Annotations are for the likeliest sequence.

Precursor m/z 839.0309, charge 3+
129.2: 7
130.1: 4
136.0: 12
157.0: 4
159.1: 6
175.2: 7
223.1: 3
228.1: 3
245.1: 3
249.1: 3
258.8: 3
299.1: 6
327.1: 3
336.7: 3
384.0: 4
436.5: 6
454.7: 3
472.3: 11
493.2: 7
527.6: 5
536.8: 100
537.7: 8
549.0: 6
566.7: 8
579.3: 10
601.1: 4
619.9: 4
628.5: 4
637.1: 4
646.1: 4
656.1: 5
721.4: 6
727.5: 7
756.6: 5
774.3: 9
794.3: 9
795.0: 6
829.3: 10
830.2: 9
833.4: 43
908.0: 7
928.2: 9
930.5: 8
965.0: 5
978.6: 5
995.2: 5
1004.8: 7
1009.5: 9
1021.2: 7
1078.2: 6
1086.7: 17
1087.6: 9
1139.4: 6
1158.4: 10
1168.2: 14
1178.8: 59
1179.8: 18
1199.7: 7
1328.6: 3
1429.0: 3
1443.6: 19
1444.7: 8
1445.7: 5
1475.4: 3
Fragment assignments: 136.0 is immonium Y, 175.2 is y1, 245.1 is y2-NH3, 299.1 is a2, 327.1 is b2, 384.0 is b3, 472.3 is y8^2, 493.2 is y5, 536.8 is y9^2, 794.3 is y14^2, 833.4 is precursor-H2O^3, 928.2 is b8, 1199.7 is b11, 1328.6 is b12, 1443.6 is b13, 1444.7 is b13 13C
Peptide: YYGVSSRDAAEEDERMYGSSSR
Match confidence: 99%
Modifications: none
Formula: C103H155N31O41S
Precursor error: -0.3 ppm
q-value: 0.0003
Organism: Mus musculus

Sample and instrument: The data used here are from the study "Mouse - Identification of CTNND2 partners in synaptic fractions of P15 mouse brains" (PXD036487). In terms of species, the sample is from Mus musculus. Sample conditions: strain: Swiss; material: brain synaptic membrane fraction; time: postnatal day 15. Digestion of the proteins employed trypsin. The fragmentation method was HCD, and the measurements were made on Orbitrap Fusion. Fragment m/z values are accurate only to about 0.5.